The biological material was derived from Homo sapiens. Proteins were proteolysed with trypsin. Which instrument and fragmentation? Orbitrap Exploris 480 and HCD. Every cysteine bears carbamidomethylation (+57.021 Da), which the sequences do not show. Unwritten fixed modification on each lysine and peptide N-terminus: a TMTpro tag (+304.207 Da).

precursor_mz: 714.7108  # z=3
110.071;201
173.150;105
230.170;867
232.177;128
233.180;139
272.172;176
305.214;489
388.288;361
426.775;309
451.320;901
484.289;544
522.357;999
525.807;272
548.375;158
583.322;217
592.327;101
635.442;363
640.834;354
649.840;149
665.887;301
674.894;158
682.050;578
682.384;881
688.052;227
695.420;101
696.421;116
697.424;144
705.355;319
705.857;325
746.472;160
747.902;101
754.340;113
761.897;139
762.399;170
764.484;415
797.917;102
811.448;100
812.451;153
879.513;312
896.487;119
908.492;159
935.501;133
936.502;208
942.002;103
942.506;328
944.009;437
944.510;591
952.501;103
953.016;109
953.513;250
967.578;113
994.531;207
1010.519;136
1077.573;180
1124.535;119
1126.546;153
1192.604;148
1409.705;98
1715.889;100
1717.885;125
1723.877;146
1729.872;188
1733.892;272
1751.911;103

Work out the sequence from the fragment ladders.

Taking the precursor at m/z 714.7108 with its charge of 3+, we get a neutral mass of 2141.111 Da.

The y ladder begins at 19.018 (water plus a proton) and is read from the C-terminus:
y1 451.320: +432.302 = K(+304.21)
y2 522.357: +71.037 = A
y3 635.442: +113.085 = L/I
y4 764.484: +129.042 = E
y5 879.513: +115.029 = D
y6 994.531: +115.018 = D
Step from the final y ion to the whole peptide (MH+): 1147.59 = residues left unassigned

These steps get as far as [1147.59 Da]DDELAK, leaving the gaps open. Leu and Ile weigh the same, so both are written L.

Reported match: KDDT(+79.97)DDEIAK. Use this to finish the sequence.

(+304.21)-K(+304.21)DDT(+79.97) accounts for the 1147.59 gap (calc. 1147.577).
Total: 2141.107 Da calculated, 2141.111 Da from the precursor.

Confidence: 0.99
Ions assigned: 305.214: intact tag, 426.775: b2^2, 451.320: y1, 484.289: b3^2, 522.357: y2, 525.807: b4-H3PO4^2, 583.322: b5-H3PO4^2, 635.442: y3, 640.834: b6-H3PO4^2, 682.050: precursor-H3PO4^3, 682.384: precursor-H3PO4^3 iso1, 705.355: b7-H3PO4^2, 705.857: b7-H3PO4^2 iso1, 746.472: y4-H2O, 754.340: b7^2, 761.897: b8-H3PO4^2, 762.399: b8-H3PO4^2 iso1, 764.484: y4, 879.513: y5, 967.578: b3, 994.531: y6, 1077.573: y7-H3PO4, 1192.604: y8-H3PO4, 1409.705: b7-H3PO4